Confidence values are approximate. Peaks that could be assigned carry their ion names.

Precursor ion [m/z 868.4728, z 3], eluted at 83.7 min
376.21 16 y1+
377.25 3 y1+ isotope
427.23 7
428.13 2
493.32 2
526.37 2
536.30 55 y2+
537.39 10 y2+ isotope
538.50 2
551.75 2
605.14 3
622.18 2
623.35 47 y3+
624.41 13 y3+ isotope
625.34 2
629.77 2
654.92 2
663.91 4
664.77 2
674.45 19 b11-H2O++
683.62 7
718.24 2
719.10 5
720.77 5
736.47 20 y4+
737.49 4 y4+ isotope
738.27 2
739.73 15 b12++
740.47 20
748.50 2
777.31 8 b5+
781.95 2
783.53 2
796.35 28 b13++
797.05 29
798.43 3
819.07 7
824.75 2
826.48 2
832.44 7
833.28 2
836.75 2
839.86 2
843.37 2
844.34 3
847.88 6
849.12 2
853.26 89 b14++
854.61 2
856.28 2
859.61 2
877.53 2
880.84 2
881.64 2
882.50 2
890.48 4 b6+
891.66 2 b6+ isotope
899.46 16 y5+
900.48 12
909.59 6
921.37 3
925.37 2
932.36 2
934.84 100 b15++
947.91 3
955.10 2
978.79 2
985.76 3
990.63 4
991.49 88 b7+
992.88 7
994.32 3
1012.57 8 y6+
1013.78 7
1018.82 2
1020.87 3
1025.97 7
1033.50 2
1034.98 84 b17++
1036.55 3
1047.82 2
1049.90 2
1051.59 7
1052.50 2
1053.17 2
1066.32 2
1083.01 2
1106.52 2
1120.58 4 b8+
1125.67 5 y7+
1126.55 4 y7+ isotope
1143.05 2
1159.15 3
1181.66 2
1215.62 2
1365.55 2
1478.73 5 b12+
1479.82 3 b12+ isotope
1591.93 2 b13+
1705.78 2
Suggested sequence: (+229.16)-DGDFILTESSAILIYLSC(+57.02)K(+229.16)
Reliability: firm, 99%
Modified residues: a TMT 6/10/11-plex tag on the N-terminus, carbamidomethylation on C18 and a TMT 6/10/11-plex tag on K19; Chemical formula: C112[13C]8H193N23[15N]2O36S; Calculated monoisotopic mass: 2602.3970 Da; Precursor mass error: -0.2 ppm; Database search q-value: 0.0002; Measured neutral mass: 2602.397 Da; Residues the ladder does not order: D1-I5, S9-I12

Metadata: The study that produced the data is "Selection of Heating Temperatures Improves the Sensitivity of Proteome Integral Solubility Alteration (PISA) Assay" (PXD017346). Material from Homo sapiens was analysed. The sample: material: cell line lysate. Proteolysis: trypsin. Acquisition: CID on Orbitrap Fusion. Fragments were measured at unit resolution, so match them within 0.5 m/z.